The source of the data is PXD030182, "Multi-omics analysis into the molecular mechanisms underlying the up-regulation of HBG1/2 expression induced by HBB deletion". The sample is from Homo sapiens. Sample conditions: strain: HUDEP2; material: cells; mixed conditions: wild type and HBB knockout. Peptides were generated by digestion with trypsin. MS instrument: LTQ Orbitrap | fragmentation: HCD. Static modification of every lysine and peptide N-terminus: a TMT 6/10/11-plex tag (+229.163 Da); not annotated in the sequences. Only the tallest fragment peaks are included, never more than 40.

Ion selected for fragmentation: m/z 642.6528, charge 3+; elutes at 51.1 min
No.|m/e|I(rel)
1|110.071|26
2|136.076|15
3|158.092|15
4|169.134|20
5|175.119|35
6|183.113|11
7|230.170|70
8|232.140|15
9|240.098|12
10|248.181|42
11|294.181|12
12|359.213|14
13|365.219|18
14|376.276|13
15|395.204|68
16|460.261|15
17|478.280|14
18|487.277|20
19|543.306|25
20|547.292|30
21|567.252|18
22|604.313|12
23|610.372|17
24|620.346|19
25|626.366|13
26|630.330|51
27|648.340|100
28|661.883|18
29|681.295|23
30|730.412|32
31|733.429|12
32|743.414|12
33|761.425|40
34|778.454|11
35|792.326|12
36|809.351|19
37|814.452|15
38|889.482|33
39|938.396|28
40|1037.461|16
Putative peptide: ETSTLQVEQNGDYGR (high, 99%)
Mods: only the fixed ones; Formula: C77[13C]4H129N22[15N]O31; Precursor error: +1.9 ppm; Share of listed intensity explained: 66%; Bond coverage: 13 of 14; From protein: La-related protein 4 (LARP4, Q71RC2); Position in protein: 429-443; Species: Homo sapiens; Measured neutral mass: 1924.937 Da
Interpreted peaks: {"imm. Y": 136.076, "y1-NH3+": 158.092, "y1+": 175.119, "whole tag": 230.170, "y2+": 232.140, "b1+": 359.213, "y3+": 395.204, "b2+": 460.261, "b3+": 547.292, "y5+": 567.252, "a4+": 620.346, "b4-H2O+": 630.330, "b4+": 648.340, "y6+": 681.295, "a5+": 733.429, "b5-H2O+": 743.414, "b5+": 761.425, "y7-NH3+": 792.326, "y7+": 809.351, "b6+": 889.482, "y8+": 938.396, "y9+": 1037.461}